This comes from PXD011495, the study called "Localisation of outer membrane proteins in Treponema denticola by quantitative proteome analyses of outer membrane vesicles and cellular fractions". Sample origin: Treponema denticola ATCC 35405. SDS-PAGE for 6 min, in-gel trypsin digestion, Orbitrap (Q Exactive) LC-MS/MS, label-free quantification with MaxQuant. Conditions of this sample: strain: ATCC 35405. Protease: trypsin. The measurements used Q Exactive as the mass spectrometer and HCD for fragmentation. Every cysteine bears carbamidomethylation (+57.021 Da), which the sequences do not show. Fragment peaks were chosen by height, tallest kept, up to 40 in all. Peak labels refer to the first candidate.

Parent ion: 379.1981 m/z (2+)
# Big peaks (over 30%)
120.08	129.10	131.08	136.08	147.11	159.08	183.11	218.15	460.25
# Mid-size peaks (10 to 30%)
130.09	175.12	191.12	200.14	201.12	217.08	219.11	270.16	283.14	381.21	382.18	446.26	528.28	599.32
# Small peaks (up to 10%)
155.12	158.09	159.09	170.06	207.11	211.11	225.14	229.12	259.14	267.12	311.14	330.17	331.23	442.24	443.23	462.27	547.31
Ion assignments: 147.11: y1 +K, 218.15: y2 +A, 381.21: y3 +Y, 528.28: y4 +F, 599.32: y5 +A, 159.08: b2 +SA, 129.10: y1-H2O, 130.09: y1-NH3, 200.14: y2-H2O, 201.12: y2-NH3, 131.08: a2, 191.12: int. AF-CO, 219.11: int. AF, 283.14: int. FY-CO, 311.14: int. FY, 382.18: int. AFY, 120.08: imm F, 136.08: imm Y
Proposed peptide: SAAFYAK, probability 99%
Formula: C36H52N8O10
Matched intensity: 69%
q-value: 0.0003
Source protein: TPR domain protein (TDE_1687, Q73M24)
Organism: Treponema denticola
Neutral mass: 756.382 Da